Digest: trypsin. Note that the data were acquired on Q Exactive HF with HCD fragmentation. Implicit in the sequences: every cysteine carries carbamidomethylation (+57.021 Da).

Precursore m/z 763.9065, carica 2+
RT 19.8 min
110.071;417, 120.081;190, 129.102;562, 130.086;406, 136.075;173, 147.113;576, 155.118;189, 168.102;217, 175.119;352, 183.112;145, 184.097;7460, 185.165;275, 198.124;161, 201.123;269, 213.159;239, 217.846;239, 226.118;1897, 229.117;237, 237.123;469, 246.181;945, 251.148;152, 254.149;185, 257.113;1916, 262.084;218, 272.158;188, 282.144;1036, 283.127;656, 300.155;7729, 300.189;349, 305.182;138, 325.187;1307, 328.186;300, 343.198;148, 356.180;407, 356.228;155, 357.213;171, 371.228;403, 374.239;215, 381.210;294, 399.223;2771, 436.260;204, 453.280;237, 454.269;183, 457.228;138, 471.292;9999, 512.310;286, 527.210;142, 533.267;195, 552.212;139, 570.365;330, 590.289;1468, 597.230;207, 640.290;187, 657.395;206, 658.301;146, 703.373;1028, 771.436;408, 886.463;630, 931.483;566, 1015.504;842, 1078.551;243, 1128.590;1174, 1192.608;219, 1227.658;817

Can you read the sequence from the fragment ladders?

Precursor: m/z 763.9065; charge: 2+; neutral mass: 1525.798 Da.

The y ions, taken from the C-terminus, build up from water plus a proton (19.018):
y1 147.113: +128.095 = K
y2 246.181: +99.068 = V
y3 374.239: +128.058 = Q
y4 471.292: +97.053 = P
y5 570.365: +99.073 = V
y6 657.395: +87.030 = S
y7 771.436: +114.041 = N
y8 886.463: +115.027 = D
y9 1015.504: +129.041 = E
y10 1128.590: +113.086 = L/I
y11 1227.658: +99.068 = V
Step from the last y ion to MH+: 299.15 = a gap (could be L/I + W, in either order)

Series: b; read from: N-terminus; start: a proton (1.007):
b2 300.155: +299.148 = a gap (could be L/I + W, in either order)
b3 399.223: +99.068 = V
b4 512.310: +113.087 = L/I

Sequence with mass gaps: {299.148}VLEDNSVPQVK. L is written for L/I.

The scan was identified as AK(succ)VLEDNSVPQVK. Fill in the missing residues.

299.148: AK(succ), 299.148 by calculation
Its calculated mass is 1525.799 Da, and the precursor gives 1525.798.

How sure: 90%
Peak annotations: 147.113 is y1 +K | 246.181 is y2 +V | 374.239 is y3 +Q | 471.292 is y4 +P | 570.365 is y5 +V | 657.395 is y6 +S | 771.436 is y7 +N | 886.463 is y8 +D | 1015.504 is y9 +E | 1128.590 is y10 +L | 1227.658 is y11 +V | 300.155 is b2 +AK(succ) | 399.223 is b3 +V | 512.310 is b4 +L | 129.102 is y1-18 | 130.086 is y1-17 | 356.228 is y3-18 | 357.213 is y3-17 | 453.280 is y4-18 | 454.269 is y4-17 | 282.144 is b2-18 | 283.127 is b2-17 | 381.210 is b3-18 | 272.158 is a2 | 371.228 is a3 | 185.165 is internal-VL-28 | 198.124 is internal-PQ-28 | 213.159 is internal-VL | 226.118 is internal-PQ | 300.189 is internal-K(succ)V-28 | 325.187 is internal-VPQ | 328.186 is internal-K(succ)V | 457.228 is internal-VLED